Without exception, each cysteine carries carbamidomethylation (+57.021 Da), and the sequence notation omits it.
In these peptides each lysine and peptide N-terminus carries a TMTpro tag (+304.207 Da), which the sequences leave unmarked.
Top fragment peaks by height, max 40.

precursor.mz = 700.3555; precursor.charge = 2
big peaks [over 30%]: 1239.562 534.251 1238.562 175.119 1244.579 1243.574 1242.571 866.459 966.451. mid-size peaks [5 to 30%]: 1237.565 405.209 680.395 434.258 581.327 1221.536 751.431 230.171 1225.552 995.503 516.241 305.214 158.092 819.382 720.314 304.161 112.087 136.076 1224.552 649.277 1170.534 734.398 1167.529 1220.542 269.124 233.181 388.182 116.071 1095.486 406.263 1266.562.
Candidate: EFVADETER
How sure: 0.99
Modifications: only the fixed ones | Calculated monoisotopic mass: 1398.6952 Da | Share of listed intensity explained: 49% | Protein: Ribosomal protein S6 kinase alpha-5 (RPS6KA5, O75582) | Position in protein: 201-209 | Taxon: Homo sapiens | Precursor neutral mass: 1398.696 Da | Residues the ladder does not order: none
What each peak is: 112.09 imm. R-NH3; 158.09 y1-NH3; 175.12 y1; 304.16 y2; 305.21 intact tag; 388.18 y3-NH3; 405.21 y3; 406.26 a1; 434.26 b1; 516.24 y4-H2O; 534.25 y4; 581.33 b2; 649.28 y5; 680.40 b3; 720.31 y6; 751.43 b4; 819.38 y7; 866.46 b5; 966.45 y8; 995.50 b6

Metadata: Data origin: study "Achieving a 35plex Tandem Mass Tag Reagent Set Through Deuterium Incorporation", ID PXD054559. Sample species: Homo sapiens. The sample: material: cells. enzyme=trypsin. Fragmentation by HCD.